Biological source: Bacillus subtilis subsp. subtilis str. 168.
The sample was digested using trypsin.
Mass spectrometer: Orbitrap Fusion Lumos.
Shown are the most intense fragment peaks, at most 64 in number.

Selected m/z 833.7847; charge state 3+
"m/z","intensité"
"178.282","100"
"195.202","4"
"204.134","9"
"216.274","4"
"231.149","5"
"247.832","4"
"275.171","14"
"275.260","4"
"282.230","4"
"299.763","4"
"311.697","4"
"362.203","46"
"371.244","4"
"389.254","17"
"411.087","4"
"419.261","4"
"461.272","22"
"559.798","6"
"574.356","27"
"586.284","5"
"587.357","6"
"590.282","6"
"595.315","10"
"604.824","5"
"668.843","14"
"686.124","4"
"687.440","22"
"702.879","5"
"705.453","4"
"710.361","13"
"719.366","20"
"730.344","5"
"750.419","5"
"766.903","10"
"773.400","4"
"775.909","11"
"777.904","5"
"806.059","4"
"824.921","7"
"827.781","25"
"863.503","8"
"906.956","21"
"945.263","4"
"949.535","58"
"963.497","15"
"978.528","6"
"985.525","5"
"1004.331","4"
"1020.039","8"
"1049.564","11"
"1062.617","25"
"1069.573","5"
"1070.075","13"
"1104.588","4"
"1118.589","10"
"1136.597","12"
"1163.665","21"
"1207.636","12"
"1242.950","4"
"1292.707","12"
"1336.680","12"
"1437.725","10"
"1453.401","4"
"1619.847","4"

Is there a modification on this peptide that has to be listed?
No modification to report.

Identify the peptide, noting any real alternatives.
KLFPTYIDASAETLDFIIVSAGK (prob. 0.99)

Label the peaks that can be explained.
204.134 y2
275.171 y3
362.203 y4
461.272 y5
574.356 y6
687.440 y7
949.535 y9
1062.617 y10
1163.665 y11
1292.707 y12
389.254 b3
587.357 b5
750.419 b6
863.503 b7
978.528 b8
1049.564 b9
1136.597 b10
1207.636 b11
1336.680 b12
668.843 b12(2+)
1437.725 b13
719.366 b13(2+)
775.909 b14(2+)
906.956 b16(2+)
963.497 b17(2+)
1020.039 b18(2+)
1069.573 b19(2+)
371.244 b3-18
1118.589 b10-18
559.798 b10-18(2+)
595.315 b11-18(2+)
710.361 b13-18(2+)
766.903 b14-18(2+)
827.781 precursor-18(3+)
590.282 int PTYID
1070.075 b19(2+) iso1